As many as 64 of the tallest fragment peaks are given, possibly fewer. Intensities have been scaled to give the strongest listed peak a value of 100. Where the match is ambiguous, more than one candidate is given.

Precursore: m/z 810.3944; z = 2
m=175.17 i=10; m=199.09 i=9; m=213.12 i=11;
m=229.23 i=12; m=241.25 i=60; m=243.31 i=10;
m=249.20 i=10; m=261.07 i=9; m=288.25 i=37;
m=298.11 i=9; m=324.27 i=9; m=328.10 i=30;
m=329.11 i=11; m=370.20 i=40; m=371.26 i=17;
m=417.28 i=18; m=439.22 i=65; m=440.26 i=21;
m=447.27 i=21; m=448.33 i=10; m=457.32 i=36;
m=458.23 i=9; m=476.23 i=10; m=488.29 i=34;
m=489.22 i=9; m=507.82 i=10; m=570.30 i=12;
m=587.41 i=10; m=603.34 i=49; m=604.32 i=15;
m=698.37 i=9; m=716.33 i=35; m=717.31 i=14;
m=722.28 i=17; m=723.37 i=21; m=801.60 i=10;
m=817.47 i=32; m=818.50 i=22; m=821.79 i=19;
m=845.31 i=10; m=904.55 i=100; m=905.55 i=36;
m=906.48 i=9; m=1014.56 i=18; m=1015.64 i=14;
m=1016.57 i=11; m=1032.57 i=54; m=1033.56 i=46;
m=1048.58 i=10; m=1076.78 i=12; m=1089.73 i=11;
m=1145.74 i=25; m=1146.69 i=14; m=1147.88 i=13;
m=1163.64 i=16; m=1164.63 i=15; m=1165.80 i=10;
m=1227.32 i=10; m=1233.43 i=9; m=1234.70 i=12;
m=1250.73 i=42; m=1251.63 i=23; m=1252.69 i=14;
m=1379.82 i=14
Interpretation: (fo)-IVESMQSTLDAEIR
Match confidence: 90%
Modified residues: formylation on the N-terminus
Chemical formula: C67H114N18O26S
Intensity explained: 63%
Bonds covered: 11 of 13
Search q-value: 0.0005
Residues whose order the peaks leave open: I1-V2, T8-L9
Peak identities:
| m/z | ion |
|---|---|
| 175.17 | y1 |
| 288.25 | y2 |
| 417.28 | y3 |
| 488.29 | y4 |
| 603.34 | y5 |
| 817.47 | y7 |
| 904.55 | y8 |
| 1032.57 | y9 |
| 1163.64 | y10 |
| 1250.73 | y11 |
| 1379.82 | y12 |
| 241.25 | b2 |
| 370.20 | b3 |
| 457.32 | b4 |
| 716.33 | b6 |
| 1014.56 | y9-18 |
| 439.22 | b4-18 |
| 570.30 | b5-18 |
| 213.12 | a2 |
| 698.37 | b6-18 or y6-18 |
| 801.60 | prec-18^2 |
| 440.26 | b4-18+i |
| 458.23 | b4+i |
| 489.22 | y4+i |
| 604.32 | y5+i |
| 717.31 | b6+i |
| 905.55 | y8+i |
| 1015.64 | y9-18+i |
| 1251.63 | y11+i |

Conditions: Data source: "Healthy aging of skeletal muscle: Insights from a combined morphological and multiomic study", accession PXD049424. Origin (species): Homo sapiens. Sample details: material: skeletal muscle biopsy; clinical group: healthy (no neuromuscular disorder); extract: whole tissue protein lysate, tryptic digest. Peptides were generated by digestion with trypsin. Instrument used: Orbitrap Fusion Lumos. Fragmentation used: HCD. Fragments were measured at unit resolution, so match them within 0.5 m/z.